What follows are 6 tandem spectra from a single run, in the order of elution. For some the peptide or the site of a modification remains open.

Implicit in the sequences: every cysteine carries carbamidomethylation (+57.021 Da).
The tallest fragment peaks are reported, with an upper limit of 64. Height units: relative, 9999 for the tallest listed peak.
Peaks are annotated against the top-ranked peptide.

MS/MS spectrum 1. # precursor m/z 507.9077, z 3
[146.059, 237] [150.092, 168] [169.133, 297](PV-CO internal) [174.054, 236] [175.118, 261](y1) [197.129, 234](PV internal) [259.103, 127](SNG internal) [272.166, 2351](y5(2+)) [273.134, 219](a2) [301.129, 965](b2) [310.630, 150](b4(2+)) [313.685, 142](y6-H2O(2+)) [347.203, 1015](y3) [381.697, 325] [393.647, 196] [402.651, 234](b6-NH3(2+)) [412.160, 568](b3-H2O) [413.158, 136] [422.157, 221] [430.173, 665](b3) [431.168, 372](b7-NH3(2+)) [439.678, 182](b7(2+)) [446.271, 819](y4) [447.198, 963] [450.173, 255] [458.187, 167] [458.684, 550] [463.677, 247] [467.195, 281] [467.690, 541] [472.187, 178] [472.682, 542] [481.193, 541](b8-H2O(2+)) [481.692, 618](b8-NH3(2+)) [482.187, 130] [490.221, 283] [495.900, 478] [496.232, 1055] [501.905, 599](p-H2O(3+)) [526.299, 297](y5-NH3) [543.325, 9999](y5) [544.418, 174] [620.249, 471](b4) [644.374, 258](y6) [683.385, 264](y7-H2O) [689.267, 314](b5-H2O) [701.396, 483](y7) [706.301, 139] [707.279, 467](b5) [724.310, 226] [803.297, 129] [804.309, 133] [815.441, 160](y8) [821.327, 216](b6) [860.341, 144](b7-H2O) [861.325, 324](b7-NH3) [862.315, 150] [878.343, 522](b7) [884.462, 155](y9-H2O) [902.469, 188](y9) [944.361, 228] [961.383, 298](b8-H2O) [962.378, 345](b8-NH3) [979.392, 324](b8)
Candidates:
1. HYEW[+3.9949]SNGTPVTAR: probable
Calculated mass: 1520.7008 Da; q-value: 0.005; Residues whose order the peaks leave open: H1-Y2, T11-A12

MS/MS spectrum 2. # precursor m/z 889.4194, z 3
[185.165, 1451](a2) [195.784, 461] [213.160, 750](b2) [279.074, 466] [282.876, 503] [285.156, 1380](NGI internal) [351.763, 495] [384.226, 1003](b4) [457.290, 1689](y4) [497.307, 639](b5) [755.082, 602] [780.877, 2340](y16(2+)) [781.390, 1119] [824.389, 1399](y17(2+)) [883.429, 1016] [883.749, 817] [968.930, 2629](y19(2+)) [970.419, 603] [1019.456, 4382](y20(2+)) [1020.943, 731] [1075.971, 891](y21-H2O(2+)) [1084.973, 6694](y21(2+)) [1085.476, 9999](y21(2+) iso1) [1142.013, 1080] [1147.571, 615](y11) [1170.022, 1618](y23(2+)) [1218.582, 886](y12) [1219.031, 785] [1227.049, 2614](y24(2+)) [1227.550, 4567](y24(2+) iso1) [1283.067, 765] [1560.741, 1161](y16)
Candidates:
1. IVNGIMTCESPGTSATECGSGVPKGR with an M+1 precursor: probable
Calculated mass: 2664.2306 Da; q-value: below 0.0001; Source protein: Bacterial extracellular solute-binding protein (FEAC_09250, A0A0D8FVB3); Residues whose order the peaks leave open: I1-V2, C8-E9, P11-S14, T16-V22, P23-R26

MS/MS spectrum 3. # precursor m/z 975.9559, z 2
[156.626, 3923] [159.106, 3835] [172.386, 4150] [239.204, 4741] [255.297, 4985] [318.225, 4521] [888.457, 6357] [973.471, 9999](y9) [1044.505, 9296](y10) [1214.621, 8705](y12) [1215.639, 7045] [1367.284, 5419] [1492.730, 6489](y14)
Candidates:
1. EDTIDYGLAN[+0.9840]GVQ[+0.9840]VNANR: unlikely
2. EDTIDYGLAN[+0.9840]GVQVN[+0.9840]ANR: unlikely
3. EDTIDYGLANGVQ[+0.9840]VN[+0.9840]ANR: unlikely
4. EDTIDYGLAN[+0.9840]GVQVNAN[+0.9840]R: unlikely
The peaks do not settle the modification site.

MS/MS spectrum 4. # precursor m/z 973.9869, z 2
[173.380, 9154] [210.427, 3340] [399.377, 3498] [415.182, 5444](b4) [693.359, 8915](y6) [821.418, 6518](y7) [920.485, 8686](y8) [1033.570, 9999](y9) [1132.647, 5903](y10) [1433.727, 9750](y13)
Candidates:
1. VAEDVDGEVLVQGNQ[+0.9840]VFK: possible
2. VAEDVDGEVLVQGN[+0.9840]QVFK: possible
The peaks do not settle the modification site.
Source protein: Long-chain-fatty-acid--CoA ligase (FEAC_01680, A0A0D8FYC7)

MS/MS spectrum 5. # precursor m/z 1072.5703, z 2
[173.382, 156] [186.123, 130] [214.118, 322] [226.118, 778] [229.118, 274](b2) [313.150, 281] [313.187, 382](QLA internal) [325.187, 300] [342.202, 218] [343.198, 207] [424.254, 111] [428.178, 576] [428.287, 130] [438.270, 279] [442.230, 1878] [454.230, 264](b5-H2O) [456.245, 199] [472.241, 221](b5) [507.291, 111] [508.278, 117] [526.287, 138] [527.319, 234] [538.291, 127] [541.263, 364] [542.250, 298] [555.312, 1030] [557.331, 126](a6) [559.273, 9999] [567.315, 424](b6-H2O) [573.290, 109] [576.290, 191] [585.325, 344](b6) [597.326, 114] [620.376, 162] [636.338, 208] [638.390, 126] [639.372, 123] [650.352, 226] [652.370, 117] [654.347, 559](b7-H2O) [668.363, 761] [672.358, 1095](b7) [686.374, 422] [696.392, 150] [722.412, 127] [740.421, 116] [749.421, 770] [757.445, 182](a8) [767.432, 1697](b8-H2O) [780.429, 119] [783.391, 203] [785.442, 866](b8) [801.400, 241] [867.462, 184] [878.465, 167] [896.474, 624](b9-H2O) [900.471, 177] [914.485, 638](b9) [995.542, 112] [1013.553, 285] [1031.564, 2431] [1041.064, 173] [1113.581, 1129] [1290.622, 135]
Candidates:
1. VEGSVLSLEGKAN[+0.9840]QLAQMIR: unlikely
2. VEGSVLSLEGKANQLAQ[+0.9840]MIR: unlikely
3. VEGSVLSLEGKANQ[+0.9840]LAQMIR: unlikely

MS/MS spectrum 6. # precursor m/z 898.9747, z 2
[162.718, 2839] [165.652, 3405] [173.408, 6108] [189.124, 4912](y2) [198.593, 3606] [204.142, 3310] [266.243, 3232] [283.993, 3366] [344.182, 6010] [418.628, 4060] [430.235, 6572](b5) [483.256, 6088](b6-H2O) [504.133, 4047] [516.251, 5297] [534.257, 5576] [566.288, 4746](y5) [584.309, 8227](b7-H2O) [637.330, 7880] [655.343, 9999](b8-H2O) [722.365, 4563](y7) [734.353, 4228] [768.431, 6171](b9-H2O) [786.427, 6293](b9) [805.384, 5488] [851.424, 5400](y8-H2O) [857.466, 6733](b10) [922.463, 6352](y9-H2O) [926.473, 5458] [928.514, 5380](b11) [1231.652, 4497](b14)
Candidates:
1. SLSAAATAIAAFVGFTEVA: probable
Calculated mass: 1795.9356 Da; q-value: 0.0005; Source protein: Phage tail sheath protein (FEAC_28460, A0A0D8FR14); Residues whose order the peaks leave open: S1-A5, A6-I9, V13-G14, F15-E17, V18-A19

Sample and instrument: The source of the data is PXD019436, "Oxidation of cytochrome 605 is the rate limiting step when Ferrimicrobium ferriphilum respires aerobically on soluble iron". The sample was prepared from Ferrimicrobium acidiphilum DSM 19497. Conditions of this sample: strain: DSM 19497; material: cells. The sample was digested using trypsin. Acquisition details: instrument Orbitrap Fusion, fragmentation HCD.